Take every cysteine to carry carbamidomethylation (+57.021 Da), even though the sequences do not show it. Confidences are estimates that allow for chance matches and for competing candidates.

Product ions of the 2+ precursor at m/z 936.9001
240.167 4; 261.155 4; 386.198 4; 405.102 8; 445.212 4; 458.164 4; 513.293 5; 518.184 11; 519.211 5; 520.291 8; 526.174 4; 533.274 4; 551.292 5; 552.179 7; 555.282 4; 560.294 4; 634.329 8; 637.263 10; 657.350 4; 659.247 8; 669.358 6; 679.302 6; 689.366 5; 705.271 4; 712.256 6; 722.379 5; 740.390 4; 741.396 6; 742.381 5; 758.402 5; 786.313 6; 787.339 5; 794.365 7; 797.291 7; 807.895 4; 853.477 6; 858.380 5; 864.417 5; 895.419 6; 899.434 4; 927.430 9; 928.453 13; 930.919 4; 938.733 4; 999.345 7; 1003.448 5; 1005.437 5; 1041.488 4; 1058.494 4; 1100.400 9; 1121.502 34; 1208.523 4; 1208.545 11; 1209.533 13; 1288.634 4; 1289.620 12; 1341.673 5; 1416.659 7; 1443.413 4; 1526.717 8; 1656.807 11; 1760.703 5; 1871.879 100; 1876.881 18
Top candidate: ICEDFSPETCNPTFR
Reliability: 0.99
Formula: C79H117N21O28S2
Monoisotopic mass: 1871.7818 Da
Mass error: +2.0 ppm
Explained intensity: 16%
Backbone bonds with an ion: 7 of 14
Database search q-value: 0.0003
Protein match: Dynein axonemal heavy chain 12 (Dnah12, Q3V0Q1)
Position in protein: 2563-2577
Protein's organism: Mus musculus
Precursor neutral mass: 1871.786 Da
Assigned peaks: 518.184 = b4, 520.291 = y4, 634.329 = y5, 794.365 = y6, 895.419 = y7, 1121.502 = y9, 1208.545 = y10

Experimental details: The specimen is from Mus musculus. The peptides come from proteins digested with trypsin. Spectrometer: timsTOF Pro. The software merged each recognised isotope cluster into one peak at charge 1.